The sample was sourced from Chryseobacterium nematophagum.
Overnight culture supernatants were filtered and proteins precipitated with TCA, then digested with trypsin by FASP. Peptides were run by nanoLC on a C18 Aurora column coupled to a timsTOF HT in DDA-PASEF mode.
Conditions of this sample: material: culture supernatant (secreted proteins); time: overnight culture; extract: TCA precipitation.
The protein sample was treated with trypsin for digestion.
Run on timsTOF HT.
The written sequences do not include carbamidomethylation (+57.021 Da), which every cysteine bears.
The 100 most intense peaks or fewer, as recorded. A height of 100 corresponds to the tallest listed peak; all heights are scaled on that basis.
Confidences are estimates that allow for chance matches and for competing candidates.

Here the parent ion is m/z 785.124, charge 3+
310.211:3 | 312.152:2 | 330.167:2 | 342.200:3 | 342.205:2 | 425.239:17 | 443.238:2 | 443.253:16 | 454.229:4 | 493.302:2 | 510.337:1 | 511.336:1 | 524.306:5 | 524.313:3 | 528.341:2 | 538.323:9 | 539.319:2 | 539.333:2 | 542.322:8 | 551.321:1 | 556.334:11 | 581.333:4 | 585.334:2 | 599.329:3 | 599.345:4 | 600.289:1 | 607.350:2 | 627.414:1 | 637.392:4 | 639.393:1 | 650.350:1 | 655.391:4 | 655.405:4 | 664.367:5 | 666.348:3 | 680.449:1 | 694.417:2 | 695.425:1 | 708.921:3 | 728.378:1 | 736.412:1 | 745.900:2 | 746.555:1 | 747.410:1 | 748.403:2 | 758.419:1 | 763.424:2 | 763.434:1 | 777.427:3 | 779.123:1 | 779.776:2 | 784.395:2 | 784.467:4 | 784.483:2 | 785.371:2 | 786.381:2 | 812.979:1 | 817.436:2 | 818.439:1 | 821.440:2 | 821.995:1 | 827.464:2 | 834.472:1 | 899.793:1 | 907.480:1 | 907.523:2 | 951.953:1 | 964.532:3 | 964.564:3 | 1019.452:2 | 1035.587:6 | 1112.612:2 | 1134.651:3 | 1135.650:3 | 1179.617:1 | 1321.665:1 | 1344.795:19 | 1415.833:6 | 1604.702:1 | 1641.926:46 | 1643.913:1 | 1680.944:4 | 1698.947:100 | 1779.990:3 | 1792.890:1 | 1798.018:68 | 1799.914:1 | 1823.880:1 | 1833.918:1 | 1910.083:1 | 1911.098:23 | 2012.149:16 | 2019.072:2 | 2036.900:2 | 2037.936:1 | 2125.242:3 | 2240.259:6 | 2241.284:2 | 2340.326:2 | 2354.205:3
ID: IDLTIVGPEAPLVAGLKDEFKK
Reliability: high
Matched intensity: 73%
Backbone bonds with an ion: 14 of 21
Neutral mass: 2352.350 Da
Order not shown by the fragments: P8-E9, P11-L12, A14-G15, L16-K17, E19-K22
Interpreted peaks:
- PLV internal, 310.211
- DLT internal, 330.167
- b(3), 342.205
- b(4)-H2O, 425.239
- b(4), 443.253
- a(5), 528.341
- b(5)-H2O, 538.323
- y(4), 551.321
- b(5), 556.334
- PEAPLV internal, 607.350
- b(6)-H2O, 637.392
- b(6), 655.405
- y(5), 666.348
- b(7)-H2O, 694.417
- b(7)-H2O 13C, 695.425
- parent-H2O+++, 779.123
- y(7), 907.523
- y(9), 1035.587
- y(10), 1134.651
- y(10) 13C, 1135.650
- y(12), 1344.795
- y(13), 1415.833
- y(15), 1641.926
- y(16)-H2O, 1680.944
- y(16), 1698.947
- y(17), 1798.018
- y(18), 1911.098
- y(19), 2012.149
- y(20), 2125.242
- y(21), 2240.259